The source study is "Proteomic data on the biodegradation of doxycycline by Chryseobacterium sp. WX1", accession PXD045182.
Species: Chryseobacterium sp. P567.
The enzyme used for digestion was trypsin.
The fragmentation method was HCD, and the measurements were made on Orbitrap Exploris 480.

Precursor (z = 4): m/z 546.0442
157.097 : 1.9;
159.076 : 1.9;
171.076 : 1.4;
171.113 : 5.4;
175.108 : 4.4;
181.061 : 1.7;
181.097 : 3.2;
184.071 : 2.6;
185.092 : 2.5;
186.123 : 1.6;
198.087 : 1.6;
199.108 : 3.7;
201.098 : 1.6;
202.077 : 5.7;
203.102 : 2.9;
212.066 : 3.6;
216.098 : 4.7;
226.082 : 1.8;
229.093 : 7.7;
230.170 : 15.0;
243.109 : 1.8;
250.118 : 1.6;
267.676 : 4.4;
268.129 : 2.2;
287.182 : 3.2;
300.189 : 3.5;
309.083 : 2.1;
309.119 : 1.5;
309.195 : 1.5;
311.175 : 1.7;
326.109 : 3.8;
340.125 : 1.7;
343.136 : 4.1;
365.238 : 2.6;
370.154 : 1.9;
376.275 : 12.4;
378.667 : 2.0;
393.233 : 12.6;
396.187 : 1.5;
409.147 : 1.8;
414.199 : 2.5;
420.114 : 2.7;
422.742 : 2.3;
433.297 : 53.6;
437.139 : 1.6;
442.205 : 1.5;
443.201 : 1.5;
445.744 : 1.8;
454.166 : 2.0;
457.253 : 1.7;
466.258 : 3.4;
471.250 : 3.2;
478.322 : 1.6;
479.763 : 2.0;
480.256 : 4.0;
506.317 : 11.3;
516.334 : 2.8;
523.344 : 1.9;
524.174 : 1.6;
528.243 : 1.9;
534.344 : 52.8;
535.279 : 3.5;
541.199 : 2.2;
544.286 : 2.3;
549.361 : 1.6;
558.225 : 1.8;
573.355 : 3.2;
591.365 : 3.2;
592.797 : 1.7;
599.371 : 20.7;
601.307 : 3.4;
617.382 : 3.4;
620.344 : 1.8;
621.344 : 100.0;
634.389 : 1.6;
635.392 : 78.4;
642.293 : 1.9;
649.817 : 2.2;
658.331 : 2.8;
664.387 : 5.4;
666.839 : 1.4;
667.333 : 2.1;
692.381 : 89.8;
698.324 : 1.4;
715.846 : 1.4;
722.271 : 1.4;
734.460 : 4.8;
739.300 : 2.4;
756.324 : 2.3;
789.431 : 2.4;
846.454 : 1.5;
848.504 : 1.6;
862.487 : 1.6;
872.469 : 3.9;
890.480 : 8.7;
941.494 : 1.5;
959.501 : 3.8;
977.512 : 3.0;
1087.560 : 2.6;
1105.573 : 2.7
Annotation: 159.076 is internal TG, 171.113 is internal PT-CO, 175.108 is internal TT-CO, 181.097 is internal PT-H2O, 185.092 is internal TT-H2O, 198.087 is internal SQ-H2O, 199.108 is internal PT, 201.098 is internal NN-CO, 203.102 is internal TT, 216.098 is internal SQ, 229.093 is internal NN, 230.170 is intact tag, 243.109 is internal QN, 267.676 is y3++, 309.195 is y4-H2O++, 343.136 is internal NNN, 365.238 is a1, 376.275 is y1, 393.233 is b1, 414.199 is internal PTSQ, 433.297 is y2, 442.205 is internal NNNV, 478.322 is a2, 506.317 is b2, 516.334 is y3-H2O, 528.243 is internal PTSQN, 534.344 is y3, 617.382 is y4-H2O, 621.344 is b3, 635.392 is y4, 664.387 is a4, 692.381 is b4, 734.460 is y5, 789.431 is b5, 848.504 is y6, 862.487 is a6, 872.469 is b6-H2O, 890.480 is b6, 959.501 is b7-H2O, 977.512 is b7, 1087.560 is b8-H2O, 1105.573 is b8
Suggested sequence: [+229.1629]-YLDAPTSQNNNVTTGK[+229.1629]
Probability: 0.99
Mods: a TMT 6/10/11-plex tag on the N-terminus and a TMT 6/10/11-plex tag on K16
Calculated monoisotopic mass: 2180.1479 Da
Explained intensity: 78%
Cleavages seen: 14 of 15
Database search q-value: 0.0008
Precursor neutral mass: 2180.148 Da
Order not fixed by the main ion series: none